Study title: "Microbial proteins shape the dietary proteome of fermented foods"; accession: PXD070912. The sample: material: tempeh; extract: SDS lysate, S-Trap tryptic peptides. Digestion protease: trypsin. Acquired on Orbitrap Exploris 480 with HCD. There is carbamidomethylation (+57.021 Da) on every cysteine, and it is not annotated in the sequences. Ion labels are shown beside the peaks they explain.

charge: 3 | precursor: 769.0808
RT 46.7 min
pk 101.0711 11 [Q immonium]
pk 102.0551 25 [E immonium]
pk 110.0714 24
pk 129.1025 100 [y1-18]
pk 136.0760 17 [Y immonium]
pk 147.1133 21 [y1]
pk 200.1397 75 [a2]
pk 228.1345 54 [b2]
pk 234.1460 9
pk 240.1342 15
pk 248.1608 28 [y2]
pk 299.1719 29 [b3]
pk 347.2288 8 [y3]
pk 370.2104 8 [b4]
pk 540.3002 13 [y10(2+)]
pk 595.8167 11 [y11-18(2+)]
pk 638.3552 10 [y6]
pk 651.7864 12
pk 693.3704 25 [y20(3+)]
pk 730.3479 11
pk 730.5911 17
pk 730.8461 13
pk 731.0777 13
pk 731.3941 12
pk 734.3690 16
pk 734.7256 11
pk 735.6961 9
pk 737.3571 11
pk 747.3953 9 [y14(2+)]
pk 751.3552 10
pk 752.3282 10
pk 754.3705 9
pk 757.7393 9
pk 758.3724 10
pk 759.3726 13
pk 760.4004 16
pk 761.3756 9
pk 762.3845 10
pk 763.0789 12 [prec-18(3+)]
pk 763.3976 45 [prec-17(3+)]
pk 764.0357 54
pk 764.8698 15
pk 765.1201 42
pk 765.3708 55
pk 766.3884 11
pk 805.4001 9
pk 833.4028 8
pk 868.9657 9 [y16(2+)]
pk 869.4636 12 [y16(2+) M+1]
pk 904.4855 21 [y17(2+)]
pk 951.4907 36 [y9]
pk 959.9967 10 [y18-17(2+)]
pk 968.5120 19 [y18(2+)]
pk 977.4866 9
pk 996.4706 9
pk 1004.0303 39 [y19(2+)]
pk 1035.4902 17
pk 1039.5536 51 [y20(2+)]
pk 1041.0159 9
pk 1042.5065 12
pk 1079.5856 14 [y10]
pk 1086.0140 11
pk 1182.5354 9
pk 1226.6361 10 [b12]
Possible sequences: {"NLAAQAKDATLEKGQQGYAVTK": "99%"}
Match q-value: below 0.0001
Neutral mass: 2304.221 Da
Residues the ladder does not order: N1-L2, K7-D8, A9-E12, G14-Q16, G17-A19